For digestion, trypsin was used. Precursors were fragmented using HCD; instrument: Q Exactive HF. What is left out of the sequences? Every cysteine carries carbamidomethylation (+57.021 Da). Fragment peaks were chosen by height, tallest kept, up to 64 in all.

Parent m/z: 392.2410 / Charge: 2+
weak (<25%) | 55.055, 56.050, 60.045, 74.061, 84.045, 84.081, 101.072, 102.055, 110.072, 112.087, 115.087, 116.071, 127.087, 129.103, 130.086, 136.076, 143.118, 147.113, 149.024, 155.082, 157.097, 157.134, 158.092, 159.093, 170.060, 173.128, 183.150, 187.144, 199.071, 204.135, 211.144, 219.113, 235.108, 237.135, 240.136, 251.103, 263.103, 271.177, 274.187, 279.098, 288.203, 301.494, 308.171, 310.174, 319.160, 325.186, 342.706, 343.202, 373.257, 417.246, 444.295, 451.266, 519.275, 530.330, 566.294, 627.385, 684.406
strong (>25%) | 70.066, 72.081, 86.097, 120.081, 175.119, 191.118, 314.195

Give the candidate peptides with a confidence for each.
VGPLELR (confidence 99%)

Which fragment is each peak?
175.119 (y1); 288.203 (y2); 417.246 (y3); 530.330 (y4); 627.385 (y5); 314.195 (y5++); 684.406 (y6); 342.706 (y6++); 157.097 (b2); 158.092 (y1-NH3); 271.177 (y2-NH3); 129.103 (a2); 127.087 (int. GP-CO); 155.082 (int. GP); 183.150 (int. PL-CO); 211.144 (int. PL); 70.066 (imm P); 72.081 (imm V); 84.045 (imm E-H2O); 86.097 (imm L/I); 102.055 (imm E); 112.087 (imm R-NH3)

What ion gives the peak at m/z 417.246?
The ion y3 accounts for m/z 417.246: the last 3 residues (ELR), charge 1+.

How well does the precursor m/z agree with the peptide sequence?
theoretical_mz=392.2398; error=+3.1 ppm.